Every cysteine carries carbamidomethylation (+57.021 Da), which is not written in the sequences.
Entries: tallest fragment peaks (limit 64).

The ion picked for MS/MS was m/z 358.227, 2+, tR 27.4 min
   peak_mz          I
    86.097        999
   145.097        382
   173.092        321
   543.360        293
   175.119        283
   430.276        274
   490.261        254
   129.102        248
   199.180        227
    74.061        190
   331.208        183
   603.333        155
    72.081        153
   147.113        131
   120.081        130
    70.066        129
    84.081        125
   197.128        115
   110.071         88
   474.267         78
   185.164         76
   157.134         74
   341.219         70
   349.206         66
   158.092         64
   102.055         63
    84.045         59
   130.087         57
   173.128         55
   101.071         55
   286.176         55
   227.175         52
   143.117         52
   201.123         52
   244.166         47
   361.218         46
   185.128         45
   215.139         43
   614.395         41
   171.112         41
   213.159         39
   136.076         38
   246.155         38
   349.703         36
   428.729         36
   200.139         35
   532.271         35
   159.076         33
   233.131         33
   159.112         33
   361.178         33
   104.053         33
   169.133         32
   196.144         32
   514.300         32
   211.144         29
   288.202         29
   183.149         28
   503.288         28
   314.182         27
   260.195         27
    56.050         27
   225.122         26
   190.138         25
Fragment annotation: [(72.081, "Imm-V"), (74.061, "a1"), (86.097, "Imm-L/I"), (145.097, "a2"), (157.134, "internal AL-CO"), (158.092, "y1-NH3"), (173.092, "b2"), (175.119, "y1"), (185.128, "internal AL"), (185.164, "internal LV-CO"), (213.159, "internal LV"), (286.176, "b3"), (314.182, "y3-NH3"), (331.208, "y3"), (341.219, "internal ALVG"), (430.276, "y4"), (543.360, "y5"), (614.395, "y6")]
Candidates:
#1 TALVGVR | 0.98
Modified residues: none
Chemical formula: C31H58N10O9
Calculated monoisotopic mass: 714.4388 Da
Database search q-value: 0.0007
Residues the ladder does not order: G5-V6

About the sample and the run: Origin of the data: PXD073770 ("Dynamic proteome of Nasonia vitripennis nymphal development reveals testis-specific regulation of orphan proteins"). The material is from Nasonia vitripennis. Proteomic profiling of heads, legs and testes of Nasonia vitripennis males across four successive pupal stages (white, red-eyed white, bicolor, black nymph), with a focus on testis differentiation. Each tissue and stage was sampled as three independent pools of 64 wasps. Protease for the digest: trypsin. MS/MS acquired on Q Exactive HF.